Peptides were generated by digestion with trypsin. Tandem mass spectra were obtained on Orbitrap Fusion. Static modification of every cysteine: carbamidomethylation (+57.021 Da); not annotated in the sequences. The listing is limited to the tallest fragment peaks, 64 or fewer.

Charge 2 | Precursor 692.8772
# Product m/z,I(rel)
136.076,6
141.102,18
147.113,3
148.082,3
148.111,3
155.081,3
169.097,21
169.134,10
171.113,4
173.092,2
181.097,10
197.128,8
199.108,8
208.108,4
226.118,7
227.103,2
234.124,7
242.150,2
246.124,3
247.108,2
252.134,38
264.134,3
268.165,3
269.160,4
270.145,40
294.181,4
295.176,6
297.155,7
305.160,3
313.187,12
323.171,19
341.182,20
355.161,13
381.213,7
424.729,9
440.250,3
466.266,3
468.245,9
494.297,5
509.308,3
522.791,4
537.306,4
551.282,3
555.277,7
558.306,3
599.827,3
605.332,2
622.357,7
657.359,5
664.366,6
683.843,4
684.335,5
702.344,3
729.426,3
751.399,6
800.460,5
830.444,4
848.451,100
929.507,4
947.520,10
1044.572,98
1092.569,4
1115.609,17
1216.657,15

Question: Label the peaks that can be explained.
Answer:
141.102 a2
147.113 y1
155.081 internal-TA-H2O
169.097 b2
169.134 internal-PV-CO
171.113 internal-PT-CO
173.092 internal-TA
181.097 internal-PT-H2O
197.128 internal-PV
199.108 internal-PT
227.103 internal-PE
242.150 a3
252.134 b3-H2O
268.165 internal-APV
270.145 b3
294.181 y2
313.187 a4
323.171 b4-H2O
341.182 b4
355.161 internal-PEQ
381.213 y3
424.729 y7(2+)
466.266 internal-PTAPV
468.245 internal-PEQL
494.297 y4
509.308 a6
522.791 y9(2+)
537.306 b6
551.282 internal-PVPEQ
555.277 internal-PEQLS
558.306 y10(2+)
599.827 y11-H2O(2+)
605.332 y5-NH3
622.357 y5
657.359 y12(2+)
664.366 internal-PVPEQL
702.344 internal-PEQLSF
751.399 y6
830.444 y7-H2O
848.451 y7
929.507 y8-H2O
947.520 y8
1044.572 y9
1115.609 y10
1216.657 y11

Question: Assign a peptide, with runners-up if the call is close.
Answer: APTAPVPEQLSFK
Assignment confidence: 99%

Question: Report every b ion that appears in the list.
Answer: b2, b3, b4 and b6.

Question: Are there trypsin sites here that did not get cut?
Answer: No, none.